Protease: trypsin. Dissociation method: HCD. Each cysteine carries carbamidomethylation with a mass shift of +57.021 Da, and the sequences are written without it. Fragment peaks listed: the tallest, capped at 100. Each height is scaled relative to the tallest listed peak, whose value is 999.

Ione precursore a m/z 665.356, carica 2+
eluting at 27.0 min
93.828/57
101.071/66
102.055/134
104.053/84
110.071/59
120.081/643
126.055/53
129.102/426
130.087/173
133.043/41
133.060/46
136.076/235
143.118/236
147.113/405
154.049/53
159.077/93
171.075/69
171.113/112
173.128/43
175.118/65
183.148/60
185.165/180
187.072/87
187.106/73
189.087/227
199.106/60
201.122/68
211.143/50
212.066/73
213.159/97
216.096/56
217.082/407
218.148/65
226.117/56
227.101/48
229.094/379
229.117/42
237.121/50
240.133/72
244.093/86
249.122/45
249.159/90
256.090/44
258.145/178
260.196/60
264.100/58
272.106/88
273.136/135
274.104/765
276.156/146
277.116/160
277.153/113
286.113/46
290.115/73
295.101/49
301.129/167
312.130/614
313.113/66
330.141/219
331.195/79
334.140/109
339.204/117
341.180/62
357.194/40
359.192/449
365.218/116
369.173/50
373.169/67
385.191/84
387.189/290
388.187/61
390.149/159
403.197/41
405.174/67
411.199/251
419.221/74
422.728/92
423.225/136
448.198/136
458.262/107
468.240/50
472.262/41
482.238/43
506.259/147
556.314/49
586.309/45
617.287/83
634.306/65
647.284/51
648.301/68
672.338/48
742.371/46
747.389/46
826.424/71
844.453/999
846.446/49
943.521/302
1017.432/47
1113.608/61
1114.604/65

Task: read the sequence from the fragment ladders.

The precursor m/z of 665.356 at charge 2+ translates to a neutral mass of 1328.697 Da.

From a start of water plus a proton (19.018), the y ions read from the C-terminal end:
y1 147.113: +128.095 = K
y? 419.221: +272.108 = a stretch of undetermined residues
y? 506.259: +87.038 = S
y? 634.306: +128.047 = Q
y? 747.389: +113.083 = L/I
y? 844.453: +97.064 = P
y? 943.521: +99.068 = V
y? 1113.608: +170.087 = a gap (could be A + V, or G + L/I, in either order)
From the final y ion to the full peptide (MH+): 216.10 = a stretch of undetermined residues

b series from the N-terminal end, starting value H+ (1.007):
b2 217.082: +216.075 = a gap (could be D + T, or E + S, in either order)
b3 274.104: +57.022 = G
b4 387.189: +113.085 = L/I

Putting the steps together: (216.075 Da)GLVPLQS(272.108 Da)K. This is not a full sequence. Any L could be I.

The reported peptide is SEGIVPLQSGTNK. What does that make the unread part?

- SE: calculated 216.075, observed 216.075
- GTN: calculated 272.112, observed 272.108
The peptide's calculated mass is 1328.694 Da.

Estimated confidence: 99%
Fragment matches: {"101.07": "imm. Q", "102.06": "imm. E", "129.10": "y1-H2O", "130.09": "y1-NH3", "147.11": "y1", "189.09": "a2", "217.08": "b2", "256.09": "b3-H2O", "274.10": "b3", "339.20": "internal PLQ", "359.19": "a4", "369.17": "b4-H2O", "387.19": "b4", "419.22": "y4", "422.73": "y8 2+", "468.24": "b5-H2O", "472.26": "y9 2+", "506.26": "y5", "617.29": "y6-NH3", "634.31": "y6", "747.39": "y7", "844.45": "y8", "943.52": "y9", "1113.61": "y11", "1114.60": "y11 iso1"}